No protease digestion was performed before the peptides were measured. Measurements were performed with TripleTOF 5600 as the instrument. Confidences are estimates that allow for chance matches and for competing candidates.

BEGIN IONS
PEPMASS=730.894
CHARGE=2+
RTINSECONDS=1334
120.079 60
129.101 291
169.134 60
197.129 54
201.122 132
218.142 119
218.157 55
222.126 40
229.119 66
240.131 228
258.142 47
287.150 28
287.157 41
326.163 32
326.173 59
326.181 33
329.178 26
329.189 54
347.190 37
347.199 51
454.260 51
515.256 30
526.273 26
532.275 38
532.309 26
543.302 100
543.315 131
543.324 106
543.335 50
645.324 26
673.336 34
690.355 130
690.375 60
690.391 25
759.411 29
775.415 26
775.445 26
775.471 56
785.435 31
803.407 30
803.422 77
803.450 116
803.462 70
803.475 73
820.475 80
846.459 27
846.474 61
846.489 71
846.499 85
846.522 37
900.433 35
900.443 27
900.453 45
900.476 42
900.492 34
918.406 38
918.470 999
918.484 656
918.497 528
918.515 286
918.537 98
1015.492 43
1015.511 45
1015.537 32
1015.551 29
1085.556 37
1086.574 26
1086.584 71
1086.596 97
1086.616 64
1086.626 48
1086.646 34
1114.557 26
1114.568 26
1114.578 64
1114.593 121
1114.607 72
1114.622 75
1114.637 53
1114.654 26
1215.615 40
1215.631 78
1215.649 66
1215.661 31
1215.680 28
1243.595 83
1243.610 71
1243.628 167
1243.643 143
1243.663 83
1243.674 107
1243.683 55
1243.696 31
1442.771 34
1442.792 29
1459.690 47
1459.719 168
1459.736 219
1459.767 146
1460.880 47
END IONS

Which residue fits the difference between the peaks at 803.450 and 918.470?
The match is aspartate (D): gap 115.020, residue mass 115.027.

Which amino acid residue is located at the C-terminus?
It is alanine (A).

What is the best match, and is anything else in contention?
{"DLFRGTLDPVEKA": "99%"}

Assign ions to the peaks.
918.470 is b8, 1243.628 is b11, 201.122 is a2, 543.315 is y5, 690.355 is b6, 1114.593 is b10, 803.450 is b7, 543.302 is y10^2, 1086.596 is a10, 1215.631 is y11-NH3, 229.119 is b2, 120.079 is imm F, 326.173 is int(LDP), 218.157 is y2, 454.260 is int(PVEK), 900.453 is b8-H2O, 1015.511 is b9, 532.275 is b4, 347.190 is y3, 673.336 is b6-NH3, 785.435 is b7-H2O, 515.256 is b4-NH3, 775.445 is a7, 526.273 is y5-NH3, 329.178 is y3-H2O

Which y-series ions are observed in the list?
y2, y3, y5 and y10.

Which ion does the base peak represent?
mz=918.470; ion=b8; description=the first 8 residues (DLFRGTLD), charge 1+

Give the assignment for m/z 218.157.
The peak at m/z 218.157 comes from y2, that is, the last 2 residues (KA), charge 1+.